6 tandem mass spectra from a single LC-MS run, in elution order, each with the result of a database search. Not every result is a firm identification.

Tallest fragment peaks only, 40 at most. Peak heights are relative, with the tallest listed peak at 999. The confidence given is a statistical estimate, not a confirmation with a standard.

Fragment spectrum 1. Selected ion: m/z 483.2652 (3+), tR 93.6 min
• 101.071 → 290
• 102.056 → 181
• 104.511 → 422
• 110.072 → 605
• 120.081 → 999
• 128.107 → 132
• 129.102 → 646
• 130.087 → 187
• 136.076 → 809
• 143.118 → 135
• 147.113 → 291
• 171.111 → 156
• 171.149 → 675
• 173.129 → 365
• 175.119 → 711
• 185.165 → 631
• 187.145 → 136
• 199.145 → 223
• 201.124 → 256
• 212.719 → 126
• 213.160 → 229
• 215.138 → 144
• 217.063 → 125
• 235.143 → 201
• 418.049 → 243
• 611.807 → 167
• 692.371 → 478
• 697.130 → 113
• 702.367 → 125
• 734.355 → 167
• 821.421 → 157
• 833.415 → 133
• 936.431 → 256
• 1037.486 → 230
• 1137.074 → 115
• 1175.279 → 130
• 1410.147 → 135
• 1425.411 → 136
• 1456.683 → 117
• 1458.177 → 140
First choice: IVVVTDEPEKYR (0.99)
Bonds covered: 6 of 11
Annotated peaks:
102.056 imm E
136.076 imm Y
175.119 y1
185.165 a2
213.160 b2
692.371 y5
821.421 y6
936.431 y7
1037.486 y8

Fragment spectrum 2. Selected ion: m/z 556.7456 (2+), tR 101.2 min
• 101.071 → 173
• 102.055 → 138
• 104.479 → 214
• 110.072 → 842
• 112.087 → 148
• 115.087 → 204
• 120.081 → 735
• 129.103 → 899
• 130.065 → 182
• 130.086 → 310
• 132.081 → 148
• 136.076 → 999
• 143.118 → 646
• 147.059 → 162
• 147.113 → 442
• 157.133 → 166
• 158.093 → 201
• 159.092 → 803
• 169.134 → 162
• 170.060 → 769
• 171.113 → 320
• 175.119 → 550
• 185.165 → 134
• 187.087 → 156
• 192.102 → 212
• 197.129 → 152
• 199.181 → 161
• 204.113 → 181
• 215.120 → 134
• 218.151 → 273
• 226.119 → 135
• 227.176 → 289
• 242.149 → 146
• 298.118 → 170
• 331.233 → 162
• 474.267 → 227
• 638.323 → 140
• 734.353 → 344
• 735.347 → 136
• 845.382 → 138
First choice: WQFEEM[+15.9949]AR (0.60)
Annotated peaks:
101.071 imm Q
102.055 imm E
112.087 imm R-NH3
120.081 imm F
158.093 y1-NH3
159.092 imm W
175.119 y1
298.118 b2-NH3

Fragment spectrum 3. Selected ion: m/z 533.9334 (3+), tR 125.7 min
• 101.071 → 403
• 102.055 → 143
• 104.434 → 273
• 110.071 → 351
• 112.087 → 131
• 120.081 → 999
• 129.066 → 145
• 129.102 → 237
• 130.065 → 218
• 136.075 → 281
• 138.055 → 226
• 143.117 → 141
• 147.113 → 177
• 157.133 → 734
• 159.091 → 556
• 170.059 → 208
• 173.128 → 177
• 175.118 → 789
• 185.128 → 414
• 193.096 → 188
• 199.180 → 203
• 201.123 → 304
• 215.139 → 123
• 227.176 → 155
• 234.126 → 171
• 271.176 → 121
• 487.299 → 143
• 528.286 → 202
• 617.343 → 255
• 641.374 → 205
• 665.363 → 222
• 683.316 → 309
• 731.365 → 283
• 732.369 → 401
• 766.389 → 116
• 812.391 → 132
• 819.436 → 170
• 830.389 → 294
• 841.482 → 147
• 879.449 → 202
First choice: GAIDTQALFGAQHDR (0.90)
Bonds covered: 4 of 14
Annotated peaks:
101.071 a2
110.071 imm H
112.087 imm R-NH3
120.081 imm F
129.066 b2
175.118 y1
683.316 y6
812.391 y7-H2O
830.389 y7

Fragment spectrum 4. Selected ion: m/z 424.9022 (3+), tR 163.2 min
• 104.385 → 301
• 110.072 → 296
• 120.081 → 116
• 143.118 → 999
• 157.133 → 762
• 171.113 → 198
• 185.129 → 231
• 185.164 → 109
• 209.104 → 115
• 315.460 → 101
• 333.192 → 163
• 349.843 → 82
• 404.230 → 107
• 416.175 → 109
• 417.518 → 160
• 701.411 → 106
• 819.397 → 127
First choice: AVAIVFMHAWK (0.90)
Bonds covered: 4 of 10
Annotated peaks:
110.072 imm H
120.081 imm F
143.118 a2
157.133 int. AI-CO
171.113 b2
185.129 int. AI
209.104 int. HA
333.192 y2
404.230 y3
416.175 int. FMH
819.397 y6

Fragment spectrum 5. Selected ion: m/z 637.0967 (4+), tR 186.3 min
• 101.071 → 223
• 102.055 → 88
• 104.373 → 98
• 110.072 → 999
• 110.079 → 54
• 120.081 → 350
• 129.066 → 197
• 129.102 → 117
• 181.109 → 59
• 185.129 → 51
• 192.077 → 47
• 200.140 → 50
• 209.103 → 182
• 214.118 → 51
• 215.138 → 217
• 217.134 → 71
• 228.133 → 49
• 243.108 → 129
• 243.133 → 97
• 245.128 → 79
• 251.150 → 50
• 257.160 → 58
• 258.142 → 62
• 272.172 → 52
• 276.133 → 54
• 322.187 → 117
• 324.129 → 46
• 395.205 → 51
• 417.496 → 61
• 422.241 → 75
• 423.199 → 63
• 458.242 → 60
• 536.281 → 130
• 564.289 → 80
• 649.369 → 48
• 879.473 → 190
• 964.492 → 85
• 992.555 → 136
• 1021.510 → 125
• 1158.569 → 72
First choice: AGNLAHINQVVDAHILPFVNFQK (0.90)
Bonds covered: 7 of 22
Annotated peaks:
101.071 a2
110.072 imm H
120.081 imm F
129.066 b2
129.102 y1-H2O
181.109 int. AH-CO
185.129 int. LA
200.140 int. NL-CO
209.103 int. AH
214.118 int. VN
217.134 int. PF-CO
228.133 int. NL
243.108 b3
245.128 int. PF
251.150 int. HI
257.160 y2-H2O
258.142 y2-NH3
276.133 int. FQ
322.187 int. LAH
324.129 int. DAH
422.241 y3
423.199 int. VDAH
458.242 int. PFVN
536.281 y4
564.289 b6
879.473 y7
992.555 y8

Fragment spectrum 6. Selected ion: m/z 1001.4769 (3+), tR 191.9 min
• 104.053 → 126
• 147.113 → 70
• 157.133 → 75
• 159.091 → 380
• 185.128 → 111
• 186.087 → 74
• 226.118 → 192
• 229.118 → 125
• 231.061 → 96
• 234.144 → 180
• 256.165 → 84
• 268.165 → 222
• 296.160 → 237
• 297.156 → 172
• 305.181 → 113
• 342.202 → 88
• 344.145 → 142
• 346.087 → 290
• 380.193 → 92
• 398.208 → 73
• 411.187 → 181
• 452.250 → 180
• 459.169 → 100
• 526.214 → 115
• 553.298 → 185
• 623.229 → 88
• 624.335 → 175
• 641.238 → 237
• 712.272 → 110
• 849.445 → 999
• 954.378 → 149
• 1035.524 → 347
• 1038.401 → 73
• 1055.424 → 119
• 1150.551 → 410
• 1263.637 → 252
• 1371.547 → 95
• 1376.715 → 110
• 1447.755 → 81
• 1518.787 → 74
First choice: [-17.0265]-QAIDDDANQTGQMLAALLDWPQATFASK (0.99)
Bonds covered: 21 of 27
Annotated peaks:
104.053 imm M
147.113 y1
157.133 int. AI-CO
159.091 imm W
185.128 int. AI
186.087 int. AN
226.118 int. PQ
229.118 int. ID
231.061 int. DD
234.144 y2
256.165 int. LAA
268.165 a3
296.160 b3
297.156 int. PQA
305.181 y3
342.202 int. LLD
344.145 int. IDD
346.087 int. DDD
411.187 b4
452.250 y4
459.169 int. IDDD
526.214 b5
553.298 y5
623.229 b6-H2O
624.335 y6
641.238 b6
712.272 b7
849.445 y8
954.378 b9
1035.524 y9
1038.401 b10-NH3
1055.424 b10
1150.551 y10
1263.637 y11
1371.547 b13
1376.715 y12
1447.755 y13
1518.787 y14

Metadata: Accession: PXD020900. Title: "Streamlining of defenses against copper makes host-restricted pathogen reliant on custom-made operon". Sampled organism(s): Bordetella bronchiseptica. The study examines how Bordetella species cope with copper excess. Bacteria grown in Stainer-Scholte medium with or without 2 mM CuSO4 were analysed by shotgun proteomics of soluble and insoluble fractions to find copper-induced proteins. Recorded for this sample: material: cells; medium: Stainer-Scholte medium. Digestion enzyme: trypsin. Spectra from Q Exactive.